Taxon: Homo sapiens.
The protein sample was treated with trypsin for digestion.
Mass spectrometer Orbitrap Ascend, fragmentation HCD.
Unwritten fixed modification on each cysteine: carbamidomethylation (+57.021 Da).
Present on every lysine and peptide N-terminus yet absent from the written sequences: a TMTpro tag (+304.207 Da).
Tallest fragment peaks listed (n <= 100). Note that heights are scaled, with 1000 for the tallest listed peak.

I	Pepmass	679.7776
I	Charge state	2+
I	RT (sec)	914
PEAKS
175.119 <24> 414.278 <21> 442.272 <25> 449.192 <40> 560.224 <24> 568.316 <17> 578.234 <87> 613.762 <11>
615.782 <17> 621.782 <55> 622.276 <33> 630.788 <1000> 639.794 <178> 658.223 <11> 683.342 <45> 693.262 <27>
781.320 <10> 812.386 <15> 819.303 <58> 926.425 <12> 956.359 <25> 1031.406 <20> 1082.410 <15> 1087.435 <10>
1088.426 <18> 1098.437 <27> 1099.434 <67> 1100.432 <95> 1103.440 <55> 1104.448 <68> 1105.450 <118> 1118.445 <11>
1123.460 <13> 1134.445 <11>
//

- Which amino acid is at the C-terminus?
  Arginine (R)

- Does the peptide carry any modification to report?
  Yes (phosphorylation on S3).

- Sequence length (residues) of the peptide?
  A total of 8 residues.

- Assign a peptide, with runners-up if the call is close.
  HGS[+79.9663]DENCR
Reliability: almost certain

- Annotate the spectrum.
  175.119 y1, 414.278 a1, 442.272 b1, 449.192 y3, 560.224 y4-H2O, 568.316 b3-H3PO4, 578.234 y4, 630.788 prec-H3PO4++, 683.342 b4-H3PO4, 693.262 y5, 781.320 b4, 812.386 b5-H3PO4, 819.303 y7-H3PO4, 926.425 b6-H3PO4

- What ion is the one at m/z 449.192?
  At m/z 449.192 the ion is y3, which denotes the last 3 residues (NCR), charge 1+.

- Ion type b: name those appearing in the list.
  b1 and b4.

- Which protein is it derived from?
  Raftlin-2 (RFTN2, Q52LD8), residues 188 to 195.